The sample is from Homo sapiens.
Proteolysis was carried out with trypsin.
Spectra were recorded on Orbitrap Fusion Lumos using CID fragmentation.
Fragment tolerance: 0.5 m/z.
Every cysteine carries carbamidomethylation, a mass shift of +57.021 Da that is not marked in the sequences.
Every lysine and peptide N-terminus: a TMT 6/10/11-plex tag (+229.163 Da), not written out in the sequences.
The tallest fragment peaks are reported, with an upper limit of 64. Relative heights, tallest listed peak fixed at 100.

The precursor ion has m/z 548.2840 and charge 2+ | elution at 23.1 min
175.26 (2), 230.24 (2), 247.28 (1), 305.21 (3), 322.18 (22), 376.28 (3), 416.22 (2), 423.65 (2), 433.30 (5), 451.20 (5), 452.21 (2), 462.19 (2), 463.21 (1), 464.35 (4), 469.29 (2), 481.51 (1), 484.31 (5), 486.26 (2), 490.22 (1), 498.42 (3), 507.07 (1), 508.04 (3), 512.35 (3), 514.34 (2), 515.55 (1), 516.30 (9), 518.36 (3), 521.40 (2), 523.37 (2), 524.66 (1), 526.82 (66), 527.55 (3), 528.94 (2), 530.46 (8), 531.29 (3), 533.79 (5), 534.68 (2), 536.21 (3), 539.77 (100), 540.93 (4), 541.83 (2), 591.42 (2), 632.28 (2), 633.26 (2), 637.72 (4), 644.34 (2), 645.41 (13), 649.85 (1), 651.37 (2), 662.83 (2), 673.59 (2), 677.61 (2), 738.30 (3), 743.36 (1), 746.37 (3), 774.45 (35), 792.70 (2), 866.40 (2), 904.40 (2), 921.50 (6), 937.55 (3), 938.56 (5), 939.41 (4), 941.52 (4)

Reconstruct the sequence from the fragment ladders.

Converting the precursor at m/z 548.2840 (2+) to neutral mass gives 1094.553 Da.

Starting from water plus a proton (19.018), the y series reads from the C-terminus:
y2 322.18: +303.16 = maybe F + R, or M(+15.99) + R; order not shown
y3 451.20: +129.02 = E
y5 651.37: +200.17 = maybe A + E, or L/I + S, or T + V; order not shown
y6 738.30: +86.93 = S
MH+ - last y ion: 357.26 = Q with the terminal +229.16

Series: b; read from: N-terminus; start: a proton (1.007):
b ion 516.30: +515.29 = a gap of unknown composition
b ion 645.41: +129.11 = E
b ion 774.45: +129.04 = E
b ion 921.50: +147.05 = F
(MH+ - H2O) less the final b ion: 156.05 = R

Across the two ladders, b 516.30 to the complement of y 651.37: 71.10 = A

The match is the peptide QSAEEFR. Its calculated mass is 1094.556 Da.

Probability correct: 0.99
Identified fragments:
| m/z | ion |
|---|---|
| 305.21 | y2-NH3 |
| 322.18 | y2 |
| 433.30 | y3-H2O |
| 451.20 | y3 |
| 498.42 | b3-H2O |
| 516.30 | b3 |
| 539.77 | precursor-H2O²⁺ |
| 633.26 | y5-H2O |
| 645.41 | b4 |
| 651.37 | y5 |
| 738.30 | y6 |
| 746.37 | a5 |
| 774.45 | b5 |
| 921.50 | b6 |